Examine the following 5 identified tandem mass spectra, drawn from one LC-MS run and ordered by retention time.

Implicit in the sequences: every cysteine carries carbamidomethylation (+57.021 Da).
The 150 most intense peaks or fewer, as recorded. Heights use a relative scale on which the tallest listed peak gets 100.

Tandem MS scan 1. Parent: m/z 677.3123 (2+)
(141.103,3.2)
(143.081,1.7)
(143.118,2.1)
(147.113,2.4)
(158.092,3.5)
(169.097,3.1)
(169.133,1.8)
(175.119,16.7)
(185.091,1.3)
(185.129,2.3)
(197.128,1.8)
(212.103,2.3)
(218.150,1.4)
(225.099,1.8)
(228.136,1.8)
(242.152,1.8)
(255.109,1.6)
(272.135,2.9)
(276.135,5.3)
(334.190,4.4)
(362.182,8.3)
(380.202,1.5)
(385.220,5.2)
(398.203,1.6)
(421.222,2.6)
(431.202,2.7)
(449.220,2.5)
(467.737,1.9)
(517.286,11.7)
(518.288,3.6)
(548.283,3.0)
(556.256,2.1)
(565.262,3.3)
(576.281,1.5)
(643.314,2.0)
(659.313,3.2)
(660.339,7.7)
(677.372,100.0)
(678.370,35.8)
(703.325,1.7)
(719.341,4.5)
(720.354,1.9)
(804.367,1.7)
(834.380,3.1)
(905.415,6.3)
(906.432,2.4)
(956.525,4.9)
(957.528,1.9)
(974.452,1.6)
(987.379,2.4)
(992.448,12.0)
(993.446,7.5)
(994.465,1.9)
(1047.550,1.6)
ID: [-17.0265]-QLHSADSDWGVR
P(correct): 0.99
Ion assignments: 158.092 y1-NH3, 175.119 y1, 197.128 a2, 225.099 internal HS, 334.190 a3, 362.182 b3, 421.222 a4, 431.202 b4-H2O, 449.220 b4, 517.286 y4, 518.288 y4 isotope, 556.256 y10-H2O++, 565.262 y10++, 719.341 y6, 834.380 y7, 905.415 y8, 974.452 y9-H2O, 992.448 y9, 993.446 y9 isotope

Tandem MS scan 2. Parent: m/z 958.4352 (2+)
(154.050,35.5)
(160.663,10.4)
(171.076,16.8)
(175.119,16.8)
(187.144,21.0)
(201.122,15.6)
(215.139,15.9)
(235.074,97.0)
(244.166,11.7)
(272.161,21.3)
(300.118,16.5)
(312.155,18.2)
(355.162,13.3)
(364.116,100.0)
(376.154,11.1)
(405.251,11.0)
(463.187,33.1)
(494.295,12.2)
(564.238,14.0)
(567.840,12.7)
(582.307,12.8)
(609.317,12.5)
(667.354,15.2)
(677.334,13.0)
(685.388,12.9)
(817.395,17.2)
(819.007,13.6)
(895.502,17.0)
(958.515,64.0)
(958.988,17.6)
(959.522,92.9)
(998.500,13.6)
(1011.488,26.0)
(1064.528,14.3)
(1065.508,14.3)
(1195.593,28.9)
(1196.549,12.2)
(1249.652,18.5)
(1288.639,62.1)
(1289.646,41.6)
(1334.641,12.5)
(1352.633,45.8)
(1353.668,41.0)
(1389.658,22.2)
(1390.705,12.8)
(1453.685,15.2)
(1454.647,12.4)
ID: SM[+15.9949]EVTPEQM[+15.9949]LDEAYLK
P(correct): 0.90
Ion assignments: 171.076 b2-CH4SO, 235.074 b2, 300.118 b3-CH4SO, 355.162 internal PEQ, 364.116 b3, 376.154 internal M[+15.9949]EV, 405.251 y3-H2O, 463.187 b4, 494.295 y4, 564.238 b5, 998.500 y8, 1288.639 y11-CH4SO, 1289.646 y11-CH4SO isotope, 1334.641 y11-H2O, 1352.633 y11, 1453.685 y12

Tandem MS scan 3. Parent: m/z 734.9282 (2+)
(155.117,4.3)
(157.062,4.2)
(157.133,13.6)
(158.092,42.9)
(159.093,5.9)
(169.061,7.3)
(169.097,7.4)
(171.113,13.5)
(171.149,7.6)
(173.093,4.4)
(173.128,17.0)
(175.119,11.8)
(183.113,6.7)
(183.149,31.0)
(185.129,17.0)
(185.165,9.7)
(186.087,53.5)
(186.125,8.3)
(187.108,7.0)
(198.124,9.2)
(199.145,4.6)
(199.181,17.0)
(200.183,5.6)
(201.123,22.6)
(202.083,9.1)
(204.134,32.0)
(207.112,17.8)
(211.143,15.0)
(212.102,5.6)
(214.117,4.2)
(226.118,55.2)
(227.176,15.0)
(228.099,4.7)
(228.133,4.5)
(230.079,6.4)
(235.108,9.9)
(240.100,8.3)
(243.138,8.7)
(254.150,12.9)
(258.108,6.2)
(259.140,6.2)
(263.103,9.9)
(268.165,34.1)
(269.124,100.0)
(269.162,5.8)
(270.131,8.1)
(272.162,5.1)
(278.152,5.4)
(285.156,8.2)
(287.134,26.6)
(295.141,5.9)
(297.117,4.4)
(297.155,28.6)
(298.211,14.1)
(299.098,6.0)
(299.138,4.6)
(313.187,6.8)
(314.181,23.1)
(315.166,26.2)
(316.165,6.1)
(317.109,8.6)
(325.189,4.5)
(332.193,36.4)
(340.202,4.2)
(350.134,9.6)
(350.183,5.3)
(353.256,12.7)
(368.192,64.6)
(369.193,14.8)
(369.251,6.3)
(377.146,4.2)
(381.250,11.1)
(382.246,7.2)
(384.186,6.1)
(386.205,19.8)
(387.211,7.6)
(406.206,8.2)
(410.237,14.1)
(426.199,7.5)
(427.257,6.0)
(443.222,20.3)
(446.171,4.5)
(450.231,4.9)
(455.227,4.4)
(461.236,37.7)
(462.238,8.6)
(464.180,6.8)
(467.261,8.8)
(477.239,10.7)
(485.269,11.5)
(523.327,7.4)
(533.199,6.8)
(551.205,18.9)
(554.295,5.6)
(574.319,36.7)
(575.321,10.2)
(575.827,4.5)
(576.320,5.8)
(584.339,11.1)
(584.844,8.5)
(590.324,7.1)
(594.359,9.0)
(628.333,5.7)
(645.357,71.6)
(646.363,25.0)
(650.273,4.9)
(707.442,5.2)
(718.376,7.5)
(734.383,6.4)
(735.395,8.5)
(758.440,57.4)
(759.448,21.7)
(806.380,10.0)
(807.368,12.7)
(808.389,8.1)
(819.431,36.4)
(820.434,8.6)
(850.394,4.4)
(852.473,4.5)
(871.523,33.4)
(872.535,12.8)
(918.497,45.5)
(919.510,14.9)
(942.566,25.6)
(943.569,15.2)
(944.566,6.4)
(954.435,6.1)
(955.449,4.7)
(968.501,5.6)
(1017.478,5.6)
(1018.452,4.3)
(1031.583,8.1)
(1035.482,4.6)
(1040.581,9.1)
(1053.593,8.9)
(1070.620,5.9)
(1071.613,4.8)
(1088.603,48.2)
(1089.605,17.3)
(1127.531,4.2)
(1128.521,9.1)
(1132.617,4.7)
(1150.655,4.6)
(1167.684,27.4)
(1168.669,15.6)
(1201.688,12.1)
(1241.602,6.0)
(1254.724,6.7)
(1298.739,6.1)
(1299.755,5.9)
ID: GLPLGIVTQIAGSSR
P(correct): 0.99
Ion assignments: 158.092 y1-NH3, 159.093 y1-NH3 isotope, 171.113 b2, 175.119 y1, 268.165 b3, 353.256 a4, 381.250 b4, 406.206 y4, 477.239 y5, 590.324 y6, 718.376 y7, 819.431 y8, 820.434 y8 isotope, 918.497 y9, 1031.583 y10, 1088.603 y11, 1089.605 y11 isotope, 1201.688 y12, 1298.739 y13
Probably mixed in: NATVVSFDNSPQALLALEQGK, 3+, precursor 734.72. Ions: 186.087 b2, 204.134 y2, 287.134 b3, 332.193 y3, 386.205 b4, 461.236 y4, 485.269 b5, 574.319 y5, 645.357 y6, 758.440 y7, 871.523 y8, 942.566 y9, 1070.620 y10

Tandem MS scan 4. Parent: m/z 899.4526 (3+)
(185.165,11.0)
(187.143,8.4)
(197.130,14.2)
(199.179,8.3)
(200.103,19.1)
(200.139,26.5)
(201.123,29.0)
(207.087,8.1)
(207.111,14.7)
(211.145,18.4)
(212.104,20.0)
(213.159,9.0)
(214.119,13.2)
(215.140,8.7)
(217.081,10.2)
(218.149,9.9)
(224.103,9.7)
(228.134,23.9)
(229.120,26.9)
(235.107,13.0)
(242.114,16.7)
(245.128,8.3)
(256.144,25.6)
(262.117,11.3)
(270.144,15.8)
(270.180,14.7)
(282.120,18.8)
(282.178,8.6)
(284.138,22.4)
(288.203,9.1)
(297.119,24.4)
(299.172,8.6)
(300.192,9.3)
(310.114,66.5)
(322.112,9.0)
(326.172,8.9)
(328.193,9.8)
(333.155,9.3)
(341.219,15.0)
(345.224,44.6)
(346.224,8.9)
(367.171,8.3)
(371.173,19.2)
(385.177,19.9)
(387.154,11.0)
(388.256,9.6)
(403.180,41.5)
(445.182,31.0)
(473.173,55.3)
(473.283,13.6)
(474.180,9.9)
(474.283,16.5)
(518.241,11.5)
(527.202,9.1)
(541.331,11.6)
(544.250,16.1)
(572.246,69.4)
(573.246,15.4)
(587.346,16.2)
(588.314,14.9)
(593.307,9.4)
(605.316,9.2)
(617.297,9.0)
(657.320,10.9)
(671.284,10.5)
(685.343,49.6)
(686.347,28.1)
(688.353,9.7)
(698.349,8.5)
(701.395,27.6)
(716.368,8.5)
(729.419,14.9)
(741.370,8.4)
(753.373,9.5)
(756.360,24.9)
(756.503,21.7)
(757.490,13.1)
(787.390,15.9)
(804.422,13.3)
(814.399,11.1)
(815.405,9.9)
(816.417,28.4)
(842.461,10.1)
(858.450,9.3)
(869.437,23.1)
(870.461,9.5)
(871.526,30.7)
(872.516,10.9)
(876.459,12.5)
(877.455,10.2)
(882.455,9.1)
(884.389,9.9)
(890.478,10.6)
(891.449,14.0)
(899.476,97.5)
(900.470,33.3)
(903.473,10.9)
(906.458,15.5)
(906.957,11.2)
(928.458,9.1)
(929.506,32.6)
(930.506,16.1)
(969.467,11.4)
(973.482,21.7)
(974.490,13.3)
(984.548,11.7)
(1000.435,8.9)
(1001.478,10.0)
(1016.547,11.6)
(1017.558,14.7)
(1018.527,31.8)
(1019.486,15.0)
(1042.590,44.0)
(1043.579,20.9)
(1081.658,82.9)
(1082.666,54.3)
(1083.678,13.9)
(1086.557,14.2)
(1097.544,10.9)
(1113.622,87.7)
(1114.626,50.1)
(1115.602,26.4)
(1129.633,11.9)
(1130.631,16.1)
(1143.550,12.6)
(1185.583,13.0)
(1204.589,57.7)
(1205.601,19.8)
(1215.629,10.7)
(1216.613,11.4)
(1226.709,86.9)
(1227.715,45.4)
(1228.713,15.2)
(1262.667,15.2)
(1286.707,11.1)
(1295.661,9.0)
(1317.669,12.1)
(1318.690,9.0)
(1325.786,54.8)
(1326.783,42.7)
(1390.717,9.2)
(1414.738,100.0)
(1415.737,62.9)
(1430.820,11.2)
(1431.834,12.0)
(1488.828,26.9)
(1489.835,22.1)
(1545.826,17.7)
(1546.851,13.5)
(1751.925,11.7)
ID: TDSTSAFGGIIAFNVELDEAAAQAVAK
P(correct): 0.90
Ion assignments: 200.139 y2-H2O, 201.123 y2-NH3, 217.081 b2, 218.149 y2, 300.192 y3-NH3, 387.154 b4-H2O, 388.256 y4, 587.346 y6, 729.419 y8, 858.450 y9, 973.482 y10, 974.490 y10 isotope, 1086.557 y11, 1215.629 y12

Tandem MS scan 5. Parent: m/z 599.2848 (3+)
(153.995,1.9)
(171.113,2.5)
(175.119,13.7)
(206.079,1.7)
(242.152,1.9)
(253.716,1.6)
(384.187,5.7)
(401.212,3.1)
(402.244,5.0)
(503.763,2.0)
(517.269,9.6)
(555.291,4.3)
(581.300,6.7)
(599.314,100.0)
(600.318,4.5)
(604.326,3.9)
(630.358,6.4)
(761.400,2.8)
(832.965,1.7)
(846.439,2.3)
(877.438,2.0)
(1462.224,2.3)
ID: FGLQEMVDDMLDNLR
P(correct): 0.90
Ion assignments: 171.113 internal GL, 175.119 y1, 242.152 internal LQ, 402.244 y3, 517.269 y4, 630.358 y5, 761.400 y6

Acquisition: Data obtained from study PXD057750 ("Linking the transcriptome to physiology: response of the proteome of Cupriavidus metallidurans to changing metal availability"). Species: Cupriavidus metallidurans CH34. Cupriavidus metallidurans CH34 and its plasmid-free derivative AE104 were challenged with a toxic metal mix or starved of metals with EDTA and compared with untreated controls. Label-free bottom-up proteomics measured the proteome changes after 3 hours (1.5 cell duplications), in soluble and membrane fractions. Sample conditions: medium: Tris-buffered mineral salt medium with sodium gluconate. The protease used was trypsin. The instrument in this experiment was Orbitrap Exploris 480; ions were fragmented by HCD.